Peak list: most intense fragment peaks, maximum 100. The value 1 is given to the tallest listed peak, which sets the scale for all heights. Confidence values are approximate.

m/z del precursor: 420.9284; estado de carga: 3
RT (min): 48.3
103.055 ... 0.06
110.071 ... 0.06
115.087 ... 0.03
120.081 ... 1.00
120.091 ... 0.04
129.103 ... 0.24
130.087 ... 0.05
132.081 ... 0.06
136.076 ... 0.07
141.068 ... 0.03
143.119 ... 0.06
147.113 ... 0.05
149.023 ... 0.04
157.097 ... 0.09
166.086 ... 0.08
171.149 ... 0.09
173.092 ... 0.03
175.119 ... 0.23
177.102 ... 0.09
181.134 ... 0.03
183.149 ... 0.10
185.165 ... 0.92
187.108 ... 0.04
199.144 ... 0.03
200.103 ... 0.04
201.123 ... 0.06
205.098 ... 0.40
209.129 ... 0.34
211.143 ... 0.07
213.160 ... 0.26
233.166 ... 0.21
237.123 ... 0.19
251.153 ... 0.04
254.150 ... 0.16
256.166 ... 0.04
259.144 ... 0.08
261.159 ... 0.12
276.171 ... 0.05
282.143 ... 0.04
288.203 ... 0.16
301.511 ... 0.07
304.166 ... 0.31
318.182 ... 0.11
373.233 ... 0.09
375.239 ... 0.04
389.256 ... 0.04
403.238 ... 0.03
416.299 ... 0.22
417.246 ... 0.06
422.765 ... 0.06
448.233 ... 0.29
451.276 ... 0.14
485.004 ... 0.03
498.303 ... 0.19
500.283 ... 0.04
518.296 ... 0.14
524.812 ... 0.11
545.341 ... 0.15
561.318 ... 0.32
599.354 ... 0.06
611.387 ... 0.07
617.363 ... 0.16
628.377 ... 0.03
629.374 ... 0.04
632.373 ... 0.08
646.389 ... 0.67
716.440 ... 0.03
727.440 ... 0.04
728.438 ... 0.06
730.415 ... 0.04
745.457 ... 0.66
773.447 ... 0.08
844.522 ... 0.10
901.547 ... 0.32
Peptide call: VLFGVVTELRK
Confidence: 99%
Modified residues: none
Calculated monoisotopic mass: 1259.7602 Da
Explained intensity: 67%
Bonds covered: 8 of 10
Residues the ladder does not order: V1-L2, L9-R10
Annotation: 147.113 (y1) | 416.299 (y3) | 545.341 (y4) | 646.389 (y5) | 745.457 (y6) | 373.233 (y6++) | 844.522 (y7) | 422.765 (y7++) | 901.547 (y8) | 451.276 (y8++) | 524.812 (y9++) | 213.160 (b2) | 417.246 (b4) | 716.440 (b7) | 129.103 (y1-H2O) | 130.087 (y1-NH3) | 628.377 (y5-H2O) | 727.440 (y6-H2O) | 728.438 (y6-NH3) | 498.303 (b5-H2O) | 185.165 (a2) | 389.256 (a4) | 157.097 (int. GV) | 171.149 (int. VV-CO) | 177.102 (int. FG-CO) | 199.144 (int. VV) | 201.123 (int. VT) | 205.098 (int. FG) | 233.166 (int. LF-CO) | 256.166 (int. GVV) | 261.159 (int. LF) | 304.166 (int. FGV) | 318.182 (int. LFG) | 500.283 (int. TELR) | 120.081 (F immonium)

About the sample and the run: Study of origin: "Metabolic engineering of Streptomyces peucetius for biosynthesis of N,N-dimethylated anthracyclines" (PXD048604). Species sampled: Streptomyces peucetius subsp. caesius. Peptides were produced with trypsin as the protease. Precursors were fragmented using HCD; instrument: Q Exactive HF.